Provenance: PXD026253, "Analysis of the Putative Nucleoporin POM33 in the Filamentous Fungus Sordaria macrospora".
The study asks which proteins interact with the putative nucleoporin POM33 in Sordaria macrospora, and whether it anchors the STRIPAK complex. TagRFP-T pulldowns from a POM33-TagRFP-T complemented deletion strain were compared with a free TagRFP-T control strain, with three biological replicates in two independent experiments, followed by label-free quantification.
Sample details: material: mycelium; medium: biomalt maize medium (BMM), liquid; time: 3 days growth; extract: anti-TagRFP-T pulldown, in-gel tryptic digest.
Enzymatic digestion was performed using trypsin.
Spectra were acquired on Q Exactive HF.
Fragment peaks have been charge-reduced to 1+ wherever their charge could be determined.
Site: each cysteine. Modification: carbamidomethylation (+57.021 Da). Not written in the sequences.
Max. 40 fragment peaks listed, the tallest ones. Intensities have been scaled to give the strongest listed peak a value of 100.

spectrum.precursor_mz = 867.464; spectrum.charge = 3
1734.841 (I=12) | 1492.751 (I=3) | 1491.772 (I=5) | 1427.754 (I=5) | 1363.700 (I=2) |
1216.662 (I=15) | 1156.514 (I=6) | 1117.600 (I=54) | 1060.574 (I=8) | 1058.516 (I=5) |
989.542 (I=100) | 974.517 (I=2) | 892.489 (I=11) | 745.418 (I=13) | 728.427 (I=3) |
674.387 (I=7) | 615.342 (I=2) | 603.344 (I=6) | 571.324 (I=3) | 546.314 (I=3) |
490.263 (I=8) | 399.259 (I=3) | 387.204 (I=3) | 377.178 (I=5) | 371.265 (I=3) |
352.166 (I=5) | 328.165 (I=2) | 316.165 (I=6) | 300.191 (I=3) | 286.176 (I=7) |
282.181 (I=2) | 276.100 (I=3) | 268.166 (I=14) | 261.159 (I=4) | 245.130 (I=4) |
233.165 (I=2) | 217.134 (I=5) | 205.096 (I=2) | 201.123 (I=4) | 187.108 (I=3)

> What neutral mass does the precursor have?
2599.370 Da, found by subtracting 1.00728 from the m/z and multiplying the difference by 3.

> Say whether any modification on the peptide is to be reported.
Yes, as follows: oxidation on M13.

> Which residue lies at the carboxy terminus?
Arginine, R.

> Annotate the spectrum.
| m/z | ion |
|---|---|
| 187.108 | b2 |
| 201.123 | SL internal |
| 217.134 | PF-28 internal |
| 233.165 | IF-28 internal |
| 245.130 | PF internal |
| 261.159 | IF internal |
| 268.166 | b3-18 |
| 276.100 | GAM[Oxidation] internal |
| 282.181 | SVI-18 internal |
| 286.176 | b3 |
| 300.191 | SVI internal |
| 316.165 | APF internal |
| 371.265 | a4 |
| 377.178 | y3 |
| 387.204 | APFA internal |
| 399.259 | b4 |
| 490.263 | y4 |
| 603.344 | y5 |
| 615.342 | b6-18 |
| 674.387 | y6 |
| 728.427 | b7-18 |
| 745.418 | y7 |
| 892.489 | y8 |
| 989.542 | y9 |
| 1060.574 | y10 |
| 1117.600 | y11 |
| 1216.662 | y12 |
| 1363.700 | y13 |
| 1491.772 | y15 |

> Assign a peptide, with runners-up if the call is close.
VSVIFSLYTVGAM[Oxidation]VGAPFAAILSDR
Confidence: 99%
Close rivals: -